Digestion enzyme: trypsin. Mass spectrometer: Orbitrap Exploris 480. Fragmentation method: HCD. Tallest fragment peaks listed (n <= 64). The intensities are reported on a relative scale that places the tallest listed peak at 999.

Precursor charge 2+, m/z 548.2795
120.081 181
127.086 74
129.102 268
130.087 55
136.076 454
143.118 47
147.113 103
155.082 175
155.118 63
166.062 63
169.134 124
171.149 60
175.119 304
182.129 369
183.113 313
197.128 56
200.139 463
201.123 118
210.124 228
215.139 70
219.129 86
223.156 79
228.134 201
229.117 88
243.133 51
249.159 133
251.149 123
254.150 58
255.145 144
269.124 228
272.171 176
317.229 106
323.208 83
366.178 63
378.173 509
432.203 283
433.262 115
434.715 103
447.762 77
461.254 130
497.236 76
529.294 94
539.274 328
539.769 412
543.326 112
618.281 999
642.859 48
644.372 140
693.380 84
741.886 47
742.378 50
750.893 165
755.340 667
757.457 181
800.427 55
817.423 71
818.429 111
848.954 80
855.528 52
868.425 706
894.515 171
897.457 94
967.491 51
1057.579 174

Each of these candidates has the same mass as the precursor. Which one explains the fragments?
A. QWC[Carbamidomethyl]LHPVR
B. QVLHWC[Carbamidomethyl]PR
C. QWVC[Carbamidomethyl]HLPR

Answer: B
b and y ions with a match: 2 for A, 10 for B and 3 for C.

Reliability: secure, 99%
Matched peaks: {"175.119": "y1", "200.139": "a2", "210.124": "b2-H2O", "223.156": "internal LH-CO", "228.134": "b2", "251.149": "internal LH", "255.145": "y2-NH3", "272.171": "y2", "323.208": "b3-H2O", "378.173": "y5^2", "432.203": "y3", "434.715": "y6^2", "461.254": "b4-NH3", "539.274": "precursor-H2O^2", "539.769": "precursor-NH3^2", "618.281": "y4", "755.340": "y5", "868.425": "y6", "967.491": "y7"}